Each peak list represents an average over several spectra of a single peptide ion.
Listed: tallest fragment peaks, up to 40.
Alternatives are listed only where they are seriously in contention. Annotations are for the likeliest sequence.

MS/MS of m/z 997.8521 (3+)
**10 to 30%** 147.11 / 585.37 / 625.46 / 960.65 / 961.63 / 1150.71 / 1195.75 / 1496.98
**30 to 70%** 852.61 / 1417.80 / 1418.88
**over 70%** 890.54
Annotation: 625.46 [b12^2]; 852.61 [y7]; 890.54 [y24^3 or b9-18]; 960.65 [y26^3]; 1150.71 [b11]; 1195.75 [y10]; 1496.98 [y13]
Interpretation: LPLPGPSMDIEVMDSTLEVDKLPLPER
Assignment confidence: uncertain, 60%

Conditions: The sample derives from Zea mays. The data were collected using HCD fragmentation. Fragments were measured at unit resolution, so match them within 0.5 m/z.